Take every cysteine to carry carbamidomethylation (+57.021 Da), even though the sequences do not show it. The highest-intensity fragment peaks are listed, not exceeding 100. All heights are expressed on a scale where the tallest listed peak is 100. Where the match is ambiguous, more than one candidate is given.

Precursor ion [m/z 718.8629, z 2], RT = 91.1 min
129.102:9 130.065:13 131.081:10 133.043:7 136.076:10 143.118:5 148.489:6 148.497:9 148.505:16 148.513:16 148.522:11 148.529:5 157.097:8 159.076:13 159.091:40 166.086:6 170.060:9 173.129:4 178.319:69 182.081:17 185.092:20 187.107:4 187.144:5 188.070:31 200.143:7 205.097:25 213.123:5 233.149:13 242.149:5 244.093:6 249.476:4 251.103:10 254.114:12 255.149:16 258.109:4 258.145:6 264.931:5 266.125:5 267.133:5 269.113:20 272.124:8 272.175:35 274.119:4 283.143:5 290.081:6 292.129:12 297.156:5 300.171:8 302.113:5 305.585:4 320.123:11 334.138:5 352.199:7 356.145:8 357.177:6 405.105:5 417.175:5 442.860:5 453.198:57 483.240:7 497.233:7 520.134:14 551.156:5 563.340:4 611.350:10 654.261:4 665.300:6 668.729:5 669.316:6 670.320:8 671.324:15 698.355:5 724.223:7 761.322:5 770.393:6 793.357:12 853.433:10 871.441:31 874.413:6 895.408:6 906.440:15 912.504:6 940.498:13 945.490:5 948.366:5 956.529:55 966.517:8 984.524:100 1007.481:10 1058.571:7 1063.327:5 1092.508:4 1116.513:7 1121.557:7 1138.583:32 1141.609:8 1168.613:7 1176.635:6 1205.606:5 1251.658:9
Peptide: NWRVDVTLPSSY (prob. 99%)
PTMs: none
Elemental formula: C65H97N17O20
Calculated mass: 1435.7096 Da
Bonds covered: 7 of 11
Source protein: IgGFc-binding protein (FCGBP, Q9Y6R7)
Species: Homo sapiens
Annotated peaks: immonium Y (136.076), immonium W (159.091), y1 (182.081), y2-H2O (251.103), int PSS-H2O (254.114), y2 (269.113), int PSS (272.124), y3 (356.145), y4 (453.198), b5 (671.324), b6 (770.393), b7-H2O (853.433), b7 (871.441), a8 (956.529), b8-H2O (966.517), b8 (984.524), b10 (1168.613)

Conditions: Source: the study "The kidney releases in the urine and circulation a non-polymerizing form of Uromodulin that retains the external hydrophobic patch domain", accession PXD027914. Species sampled: Homo sapiens. The digestion used chymotrypsin. Method used for fragmentation: HCD.